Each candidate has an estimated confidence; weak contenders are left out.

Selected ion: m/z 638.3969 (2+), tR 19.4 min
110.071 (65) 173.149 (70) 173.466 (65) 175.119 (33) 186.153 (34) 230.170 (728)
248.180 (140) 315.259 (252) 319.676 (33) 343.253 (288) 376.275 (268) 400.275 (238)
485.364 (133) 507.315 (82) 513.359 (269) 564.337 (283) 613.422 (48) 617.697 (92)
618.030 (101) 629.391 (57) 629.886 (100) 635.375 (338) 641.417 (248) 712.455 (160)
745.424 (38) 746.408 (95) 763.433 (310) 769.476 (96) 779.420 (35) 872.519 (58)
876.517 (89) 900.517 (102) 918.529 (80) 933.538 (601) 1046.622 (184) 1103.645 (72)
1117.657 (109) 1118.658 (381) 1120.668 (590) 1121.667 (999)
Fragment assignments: 230.170 cleaved tag | 315.259 a(1) | 343.253 b(1) | 376.275 y(1) | 400.275 b(2) | 485.364 a(3) | 507.315 y(2) | 513.359 b(3) | 564.337 y(3) | 613.422 a(4) | 629.391 precursor-H2O(2+) | 629.886 precursor-NH3(2+) | 635.375 y(4) | 641.417 b(4) | 712.455 b(5) | 746.408 y(5)-NH3 | 763.433 y(5) | 769.476 b(6) | 872.519 a(7) | 876.517 y(6) | 900.517 b(7) | 933.538 y(7)
Assignment: [TMT6plex]-IGIQAGMK[TMT6plex] (secure)
Modified residues: a TMT 6/10/11-plex tag on the N-terminus and a TMT 6/10/11-plex tag on K8
Matched intensity: 61%
Source protein: Sterol 24-C-methyltransferase (CTHT_0006340, G0RYD9)
Protein's organism: Chaetomium thermophilum
Order not shown by the fragments: none

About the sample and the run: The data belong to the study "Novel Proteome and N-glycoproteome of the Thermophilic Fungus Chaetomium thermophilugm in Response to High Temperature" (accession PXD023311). Biological source: Thermochaetoides thermophila. Recorded for this sample: strain: CGMCC 3.17990; material: mycelium; medium: CCM medium; time: 3 days growth; temperature: 30, 50 and 55 °C mixed in one TMT set; fraction: 6. Peptides were produced with trypsin as the protease. Instrument: Q Exactive Plus; fragmentation: HCD.